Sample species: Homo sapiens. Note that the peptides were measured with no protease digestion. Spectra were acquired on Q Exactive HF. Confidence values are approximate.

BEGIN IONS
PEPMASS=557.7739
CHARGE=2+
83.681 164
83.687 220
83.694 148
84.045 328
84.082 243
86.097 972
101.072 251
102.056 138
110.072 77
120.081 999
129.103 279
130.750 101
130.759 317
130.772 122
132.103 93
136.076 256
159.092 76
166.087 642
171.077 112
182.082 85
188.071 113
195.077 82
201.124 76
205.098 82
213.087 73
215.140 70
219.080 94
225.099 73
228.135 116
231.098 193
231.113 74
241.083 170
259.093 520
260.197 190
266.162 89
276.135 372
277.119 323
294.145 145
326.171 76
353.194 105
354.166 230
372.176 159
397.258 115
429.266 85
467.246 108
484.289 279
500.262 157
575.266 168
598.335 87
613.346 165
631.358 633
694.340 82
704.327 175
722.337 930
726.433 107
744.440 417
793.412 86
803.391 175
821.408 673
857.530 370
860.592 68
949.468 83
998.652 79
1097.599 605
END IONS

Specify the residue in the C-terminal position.
Phenylalanine, symbol F.

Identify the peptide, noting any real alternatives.
* KESETFVQF - 99%

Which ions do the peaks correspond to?
84.045 (imm. E-H2O) | 84.082 (imm. K-NH3) | 101.072 (imm. Q) | 102.056 (imm. E) | 120.081 (imm. F) | 166.087 (y1) | 276.135 (y2-H2O) | 277.119 (y2-NH3) | 294.145 (y2) | 575.266 (b5) | 694.340 (a6) | 704.327 (b6-H2O) | 722.337 (b6) | 793.412 (a7) | 803.391 (b7-H2O) | 821.408 (b7) | 949.468 (b8)

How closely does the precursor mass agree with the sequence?
The error is -0.9 ppm relative to the theoretical m/z of 557.7744.

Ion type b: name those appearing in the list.
b5, b6, b7 and b8.

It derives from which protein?
Zinc finger protein 292 (ZNF292, O60281), residues 2646 to 2654.

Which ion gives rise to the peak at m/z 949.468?
The annotation at m/z 949.468 is b8, which stands for the first 8 residues (KESETFVQ), charge 1+.